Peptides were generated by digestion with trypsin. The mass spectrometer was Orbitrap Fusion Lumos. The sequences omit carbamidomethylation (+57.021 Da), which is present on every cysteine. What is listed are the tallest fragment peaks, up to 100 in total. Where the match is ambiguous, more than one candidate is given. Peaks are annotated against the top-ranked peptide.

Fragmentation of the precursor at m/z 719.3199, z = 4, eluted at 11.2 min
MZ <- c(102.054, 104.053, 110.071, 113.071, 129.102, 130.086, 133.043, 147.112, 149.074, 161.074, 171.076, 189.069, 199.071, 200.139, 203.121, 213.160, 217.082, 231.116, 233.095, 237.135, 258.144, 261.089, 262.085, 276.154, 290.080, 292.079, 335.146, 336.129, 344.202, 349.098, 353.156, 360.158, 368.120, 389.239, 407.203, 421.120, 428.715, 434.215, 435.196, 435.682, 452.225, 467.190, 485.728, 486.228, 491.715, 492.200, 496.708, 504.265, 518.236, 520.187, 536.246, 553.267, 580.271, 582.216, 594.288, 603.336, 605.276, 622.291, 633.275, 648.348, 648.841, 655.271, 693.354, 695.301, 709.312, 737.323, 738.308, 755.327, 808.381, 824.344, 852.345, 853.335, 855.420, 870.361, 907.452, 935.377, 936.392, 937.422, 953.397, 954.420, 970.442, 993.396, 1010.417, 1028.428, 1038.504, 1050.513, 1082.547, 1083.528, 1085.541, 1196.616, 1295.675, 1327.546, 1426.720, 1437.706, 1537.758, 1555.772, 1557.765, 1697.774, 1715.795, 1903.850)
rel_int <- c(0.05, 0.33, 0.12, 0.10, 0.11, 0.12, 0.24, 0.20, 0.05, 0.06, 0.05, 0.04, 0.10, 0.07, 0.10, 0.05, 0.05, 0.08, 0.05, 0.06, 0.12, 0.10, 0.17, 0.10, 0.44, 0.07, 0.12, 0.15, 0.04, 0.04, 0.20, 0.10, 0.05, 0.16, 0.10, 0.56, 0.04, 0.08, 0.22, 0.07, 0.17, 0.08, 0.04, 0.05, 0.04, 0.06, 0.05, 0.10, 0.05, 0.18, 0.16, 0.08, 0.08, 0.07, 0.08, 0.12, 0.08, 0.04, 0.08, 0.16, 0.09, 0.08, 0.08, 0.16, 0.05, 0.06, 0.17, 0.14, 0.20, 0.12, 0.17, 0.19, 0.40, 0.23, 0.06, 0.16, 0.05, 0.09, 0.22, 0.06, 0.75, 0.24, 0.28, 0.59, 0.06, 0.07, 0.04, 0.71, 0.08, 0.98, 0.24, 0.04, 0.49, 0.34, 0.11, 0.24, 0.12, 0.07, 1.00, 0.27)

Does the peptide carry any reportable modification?
No, none to report.

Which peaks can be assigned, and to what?
- 102.05: E immonium
- 104.05: M immonium
- 110.07: H immonium
- 129.10: y(1)-H2O
- 130.09: y(1)-NH3
- 133.04: C(cam) immonium
- 147.11: y(1)
- 161.07: int(GM-CO)
- 189.07: int(GM)
- 199.07: b(2)-NH3
- 203.12: int(MV-CO)
- 213.16: int(VL)
- 217.08: int(DT)
- 231.12: int(MV)
- 233.10: int(EM-CO)
- 237.14: int(HV)
- 258.14: y(2)-H2O
- 261.09: int(EM)
- 262.09: int(CE-CO)
- 276.15: y(2)
- 290.08: int(CE)
- 292.08: int(MC)
- 335.15: b(3)-H2O
- 336.13: b(3)-NH3
- 344.20: int(MVL)
- 349.10: int(GMC)
- 353.16: b(3)
- 360.16: int(EMV)
- 368.12: int(DHD)
- 389.24: y(3)
- 421.12: int(MCE)
- 434.22: b(4)-H2O
- 435.20: b(4)-NH3
- 435.68: b(8)^2
- 452.23: b(4)
- 467.19: int(DHDV)
- 485.73: y(8)^2
- 486.23: y(8)^2 isotope
- 504.27: y(4)
- 520.19: int(CEMV)
- 536.25: b(5)-NH3
- 553.27: b(5)
- 603.34: y(5)
- 622.29: b(6)-H2O
- 648.35: y(11)^2
- 737.32: b(7)-H2O
- 738.31: b(7)-NH3
- 755.33: b(7)
- 852.35: b(8)-H2O
- 853.34: b(8)-NH3
- 855.42: y(7)
- 870.36: b(8)
- 953.40: b(9)-H2O
- 970.44: y(8)
- 1010.42: b(18)^2
- 1028.43: b(10)
- 1083.53: y(9)
- 1196.62: y(10)
- 1295.68: y(11)
- 1426.72: y(12)
- 1537.76: y(13)-H2O
- 1555.77: y(13)
- 1697.77: y(14)-H2O
- 1715.80: y(14)
- 1903.85: y(16)

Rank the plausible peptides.
QSHVTSDDTGMCEMVLIDHDVDLEK (0.99)

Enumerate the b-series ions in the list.
b3, b4, b5, b7, b8, b10 and b18.